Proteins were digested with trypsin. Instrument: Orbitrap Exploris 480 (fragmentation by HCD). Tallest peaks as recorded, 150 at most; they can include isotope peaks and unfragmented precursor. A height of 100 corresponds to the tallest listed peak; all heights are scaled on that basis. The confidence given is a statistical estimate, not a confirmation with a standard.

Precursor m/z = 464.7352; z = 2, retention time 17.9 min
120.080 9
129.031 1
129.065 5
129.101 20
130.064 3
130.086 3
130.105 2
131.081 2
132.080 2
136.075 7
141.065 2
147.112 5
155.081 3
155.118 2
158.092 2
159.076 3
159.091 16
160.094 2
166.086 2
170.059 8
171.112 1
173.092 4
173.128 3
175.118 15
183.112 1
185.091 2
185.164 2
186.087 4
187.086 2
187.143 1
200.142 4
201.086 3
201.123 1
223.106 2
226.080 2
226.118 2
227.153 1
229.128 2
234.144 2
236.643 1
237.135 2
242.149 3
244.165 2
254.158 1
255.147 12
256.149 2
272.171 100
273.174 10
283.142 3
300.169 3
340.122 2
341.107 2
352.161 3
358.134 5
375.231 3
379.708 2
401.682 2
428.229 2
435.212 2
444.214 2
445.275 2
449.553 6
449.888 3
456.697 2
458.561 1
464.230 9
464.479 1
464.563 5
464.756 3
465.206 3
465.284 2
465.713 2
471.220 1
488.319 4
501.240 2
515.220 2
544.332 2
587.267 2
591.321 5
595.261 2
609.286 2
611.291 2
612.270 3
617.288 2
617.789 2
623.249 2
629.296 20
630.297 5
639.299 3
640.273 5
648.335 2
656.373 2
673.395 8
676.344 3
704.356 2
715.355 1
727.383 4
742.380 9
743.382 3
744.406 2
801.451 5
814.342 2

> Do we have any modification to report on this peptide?
No modification to report.

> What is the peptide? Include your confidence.
* WIQNDPR, 95%

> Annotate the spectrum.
[(175.118, "y_1"), (272.171, "y_2"), (501.240, "y_4"), (629.296, "y_5"), (742.380, "y_6"), (300.169, "b_2"), (428.229, "b_3"), (158.092, "y_1-NH3"), (254.158, "y_2-H2O"), (255.147, "y_2-NH3"), (611.291, "y_5-H2O"), (612.270, "y_5-NH3"), (640.273, "b_5-NH3"), (242.149, "int. IQ"), (358.134, "int. QND"), (471.220, "int. IQND"), (159.091, "imm(W)"), (160.094, "imm(W) iso1"), (256.149, "y_2-NH3 iso1"), (273.174, "y_2 iso1"), (630.297, "y_5 iso1"), (743.382, "y_6 iso1")]

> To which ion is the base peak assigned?
m/z 272.171 = y_2; the last 2 residues (PR), charge 1+.

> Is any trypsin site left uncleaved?
Missed cleavages: none.